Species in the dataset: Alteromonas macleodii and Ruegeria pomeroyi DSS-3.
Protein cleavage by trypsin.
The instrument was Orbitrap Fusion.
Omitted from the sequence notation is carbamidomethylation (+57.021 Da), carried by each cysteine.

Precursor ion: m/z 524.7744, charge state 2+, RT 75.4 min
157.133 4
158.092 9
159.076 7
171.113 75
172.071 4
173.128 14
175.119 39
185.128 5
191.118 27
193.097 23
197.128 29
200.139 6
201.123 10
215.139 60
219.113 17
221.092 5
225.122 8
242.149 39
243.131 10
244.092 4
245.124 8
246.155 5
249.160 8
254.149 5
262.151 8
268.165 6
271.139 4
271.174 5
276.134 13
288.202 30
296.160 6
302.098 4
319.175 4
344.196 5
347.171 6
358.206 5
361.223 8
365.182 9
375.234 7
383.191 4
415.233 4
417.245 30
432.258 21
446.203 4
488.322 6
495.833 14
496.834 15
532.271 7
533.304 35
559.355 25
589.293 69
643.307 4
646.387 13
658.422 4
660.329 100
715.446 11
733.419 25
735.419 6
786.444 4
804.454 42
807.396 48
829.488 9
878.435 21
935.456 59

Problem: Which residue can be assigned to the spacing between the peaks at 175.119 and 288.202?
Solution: The residue matching the gap of 113.083 is leucine or isoleucine (L/I), residue mass 113.084.

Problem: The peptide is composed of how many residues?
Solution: 10 amino acid residues.

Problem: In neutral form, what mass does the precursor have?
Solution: 1047.534 Da. Working: subtract the proton mass 1.00728 from the m/z, then multiply by 2.

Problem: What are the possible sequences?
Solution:
- LGAFAGDELR (very strong)

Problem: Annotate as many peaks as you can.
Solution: y1 = 175.119 | y2 = 288.202 | y3 = 417.245 | y4 = 532.271 | y5 = 589.293 | y6 = 660.329 | y7 = 807.396 | y8 = 878.435 | y9 = 935.456 | b2 = 171.113 | b3 = 242.149 | y1-NH3 = 158.092 | y2-NH3 = 271.174 | y6-NH3 = 643.307 | AF-CO internal = 191.118 | AF internal = 219.113 | AGD internal = 244.092 | GAF internal = 276.134 | GDE internal = 302.098 | GAFA internal = 347.171
Likely co-fragmented peptide: EIASLTGLSR (2+, m/z 523.80): b2 = 243.131 | y2 = 262.151 | y3 = 375.234 | y4 = 432.258 | y5 = 533.304 | y6 = 646.387 | y7 = 733.419 | y8 = 804.454